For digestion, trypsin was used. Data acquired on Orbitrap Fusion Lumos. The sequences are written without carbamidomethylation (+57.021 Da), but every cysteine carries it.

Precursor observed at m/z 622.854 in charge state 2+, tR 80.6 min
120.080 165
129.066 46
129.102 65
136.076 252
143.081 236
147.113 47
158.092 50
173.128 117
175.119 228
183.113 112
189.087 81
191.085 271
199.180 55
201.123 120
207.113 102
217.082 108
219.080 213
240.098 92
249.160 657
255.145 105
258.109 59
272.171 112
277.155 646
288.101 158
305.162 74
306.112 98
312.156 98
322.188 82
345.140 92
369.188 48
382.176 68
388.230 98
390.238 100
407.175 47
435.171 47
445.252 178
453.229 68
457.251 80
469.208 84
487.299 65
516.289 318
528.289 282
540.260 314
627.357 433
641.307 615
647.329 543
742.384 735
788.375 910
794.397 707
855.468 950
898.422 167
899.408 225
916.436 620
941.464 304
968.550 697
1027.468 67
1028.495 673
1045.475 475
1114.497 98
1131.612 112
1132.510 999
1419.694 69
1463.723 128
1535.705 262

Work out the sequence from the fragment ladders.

The uncharged mass of the precursor at m/z 622.854 (2+) is 1243.693 Da.

Starting from water plus a proton (19.018), the y series reads from the C-terminus:
y1 175.119: +156.101 = R
y2 272.171: +97.052 = P
y4 457.251: +185.080 = a gap that fits A + N, or G + Q (order open)
y5 528.289: +71.038 = A
y6 627.357: +99.068 = V
y7 742.384: +115.027 = D
y8 855.468: +113.084 = L/I
y9 968.550: +113.082 = L/I
y10 1131.612: +163.062 = Y
From the final y ion to the full peptide (MH+): 113.09 = L/I

Take a proton (1.007) as the start and read the b series from the N-terminus:
b2 277.155: +276.148 = a gap that fits L/I + Y (order open)
b3 390.238: +113.083 = L/I

From these steps alone: LYLLDVA<185.080>PR. L is written for L/I.

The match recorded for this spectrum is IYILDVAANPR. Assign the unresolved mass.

Gap 185.080 -> AN (185.080)
Total: 1243.692 Da calculated, 1243.693 Da from the precursor.

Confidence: 99%
Fragment matches:
136.076	imm Y
158.092	y1-NH3
175.119	y1
249.160	a2
255.145	y2-NH3
272.171	y2
277.155	b2
369.188	y3-NH3
390.238	b3
457.251	y4
528.289	y5
627.357	y6
742.384	y7
855.468	y8
968.550	y9
1131.612	y10
Probable second peptide in the scan: SMSFFMAGNVR/2 at m/z 623.79, with b2 219.080, b3 306.112, y3 388.230, y4 445.252, y5 516.289, y6 647.329, y7 794.397, y8 941.464, y9 1028.495